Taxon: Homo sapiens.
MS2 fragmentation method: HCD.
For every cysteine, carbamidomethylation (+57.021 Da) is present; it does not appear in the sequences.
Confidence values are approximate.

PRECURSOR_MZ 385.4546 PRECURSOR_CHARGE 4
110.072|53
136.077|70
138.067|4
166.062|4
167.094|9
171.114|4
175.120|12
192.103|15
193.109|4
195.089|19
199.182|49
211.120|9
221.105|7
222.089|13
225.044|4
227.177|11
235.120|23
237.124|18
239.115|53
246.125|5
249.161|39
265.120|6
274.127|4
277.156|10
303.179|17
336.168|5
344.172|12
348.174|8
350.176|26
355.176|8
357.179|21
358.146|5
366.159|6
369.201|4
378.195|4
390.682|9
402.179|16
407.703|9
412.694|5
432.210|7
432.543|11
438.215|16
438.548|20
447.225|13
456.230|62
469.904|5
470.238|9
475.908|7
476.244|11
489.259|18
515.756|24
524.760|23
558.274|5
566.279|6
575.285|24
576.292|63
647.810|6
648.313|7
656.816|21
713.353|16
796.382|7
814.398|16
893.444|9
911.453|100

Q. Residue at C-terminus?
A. Arginine [R].

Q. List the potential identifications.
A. LLYTHPTHSWQR
Probability correct: 99%

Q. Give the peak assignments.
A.
- immonium H, 110.072
- immonium Y, 136.077
- y1, 175.120
- a2, 199.182
- internal TH-CO, 211.120
- internal TH-H2O, 221.105
- b2, 227.177
- internal HP, 235.120
- internal YT-CO, 237.124
- internal TH, 239.115
- internal LY-CO, 249.161
- internal YT, 265.120
- internal LY, 277.156
- y2, 303.179
- internal THP, 336.168
- y5-H2O^2, 348.174
- y8^3, 350.176
- y5^2, 357.179
- internal YTH, 402.179
- y6^2, 407.703
- y10^3, 438.215
- y10^3 isotope, 438.548
- y7-H2O^2, 447.225
- y7^2, 456.230
- y11^3, 475.908
- y11^3 isotope, 476.244
- y3, 489.259
- y8-H2O^2, 515.756
- y8^2, 524.760
- y9-H2O^2, 566.279
- y9^2, 575.285
- y4, 576.292
- y10-H2O^2, 647.810
- y10-H2O^2 isotope, 648.313
- y10^2, 656.816
- y5, 713.353
- y6-H2O, 796.382
- y6, 814.398
- y7-H2O, 893.444
- y7, 911.453

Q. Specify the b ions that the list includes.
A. b2.

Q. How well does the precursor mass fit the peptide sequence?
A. The theoretical m/z is 385.4520, which gives an error of +6.7 ppm.